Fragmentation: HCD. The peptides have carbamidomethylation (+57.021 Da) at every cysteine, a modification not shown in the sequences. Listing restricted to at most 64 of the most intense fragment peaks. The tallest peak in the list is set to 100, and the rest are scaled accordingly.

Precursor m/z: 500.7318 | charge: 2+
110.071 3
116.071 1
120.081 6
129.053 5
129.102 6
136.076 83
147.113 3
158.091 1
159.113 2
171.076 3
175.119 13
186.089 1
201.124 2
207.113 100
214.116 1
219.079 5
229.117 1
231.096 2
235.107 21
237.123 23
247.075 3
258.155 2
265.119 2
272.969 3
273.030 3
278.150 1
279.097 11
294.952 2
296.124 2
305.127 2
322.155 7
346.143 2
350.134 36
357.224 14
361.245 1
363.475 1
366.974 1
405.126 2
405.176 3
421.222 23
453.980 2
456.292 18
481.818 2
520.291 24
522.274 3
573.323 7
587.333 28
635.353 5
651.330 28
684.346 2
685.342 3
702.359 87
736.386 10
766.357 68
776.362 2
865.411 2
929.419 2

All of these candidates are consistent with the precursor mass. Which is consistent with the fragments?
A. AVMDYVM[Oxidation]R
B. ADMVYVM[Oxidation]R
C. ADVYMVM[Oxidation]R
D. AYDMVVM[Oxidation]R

The answer is D.

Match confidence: confident
Peak annotations: 175.119 is y1; 322.155 is y2; 421.222 is y3; 520.291 is y4; 651.330 is y5; 766.357 is y6; 929.419 is y7; 235.107 is b2; 350.134 is b3; 158.091 is y1-NH3; 258.155 is y2-CH4SO; 305.127 is y2-NH3; 357.224 is y3-CH4SO; 456.292 is y4-CH4SO; 587.333 is y5-CH4SO; 702.359 is y6-CH4SO; 207.113 is a2; 219.079 is internal DM-CO; 247.075 is internal DM; 279.097 is internal YD; 346.143 is internal DMV; 136.076 is Imm-Y